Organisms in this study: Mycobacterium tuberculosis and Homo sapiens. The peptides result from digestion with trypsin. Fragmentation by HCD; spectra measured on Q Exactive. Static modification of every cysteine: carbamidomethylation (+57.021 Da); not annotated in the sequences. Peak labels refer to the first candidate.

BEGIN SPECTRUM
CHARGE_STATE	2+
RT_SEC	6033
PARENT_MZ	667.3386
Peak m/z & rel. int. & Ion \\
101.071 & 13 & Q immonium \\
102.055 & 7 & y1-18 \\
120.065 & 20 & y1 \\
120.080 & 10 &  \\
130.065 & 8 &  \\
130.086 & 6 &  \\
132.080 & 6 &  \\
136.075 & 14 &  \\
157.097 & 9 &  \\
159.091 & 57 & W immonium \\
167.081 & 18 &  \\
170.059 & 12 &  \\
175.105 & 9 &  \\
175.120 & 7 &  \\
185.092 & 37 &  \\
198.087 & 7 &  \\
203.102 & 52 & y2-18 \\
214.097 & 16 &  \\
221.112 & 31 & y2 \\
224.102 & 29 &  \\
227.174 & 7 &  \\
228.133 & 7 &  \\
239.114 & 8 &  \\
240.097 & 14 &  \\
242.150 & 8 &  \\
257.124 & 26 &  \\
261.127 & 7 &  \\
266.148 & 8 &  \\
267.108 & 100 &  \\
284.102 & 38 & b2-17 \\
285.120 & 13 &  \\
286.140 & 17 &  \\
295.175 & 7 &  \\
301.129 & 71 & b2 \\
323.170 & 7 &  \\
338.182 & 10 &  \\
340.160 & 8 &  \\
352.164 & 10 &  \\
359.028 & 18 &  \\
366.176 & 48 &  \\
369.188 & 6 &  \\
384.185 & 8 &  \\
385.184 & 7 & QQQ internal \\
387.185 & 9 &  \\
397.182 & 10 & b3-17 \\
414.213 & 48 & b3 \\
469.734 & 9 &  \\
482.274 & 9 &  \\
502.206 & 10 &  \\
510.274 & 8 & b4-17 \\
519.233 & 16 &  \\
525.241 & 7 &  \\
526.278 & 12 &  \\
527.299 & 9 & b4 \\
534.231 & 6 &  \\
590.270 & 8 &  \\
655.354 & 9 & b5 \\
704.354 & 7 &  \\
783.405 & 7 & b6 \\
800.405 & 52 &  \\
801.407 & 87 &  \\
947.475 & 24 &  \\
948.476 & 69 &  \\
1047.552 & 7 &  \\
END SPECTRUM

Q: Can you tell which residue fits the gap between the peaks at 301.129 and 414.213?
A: The difference is 113.084, which corresponds to leucine or isoleucine (L/I), residue mass 113.084.

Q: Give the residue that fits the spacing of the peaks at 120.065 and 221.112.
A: The gap is 101.047, which matches threonine (T), residue mass 101.048.

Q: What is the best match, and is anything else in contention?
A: WNLLQQQTTTT
Chance of being right: 0.99

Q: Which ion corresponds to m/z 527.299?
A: m/z: 527.299 | Ion: b4 | Description: the first 4 residues (WNLL), charge 1+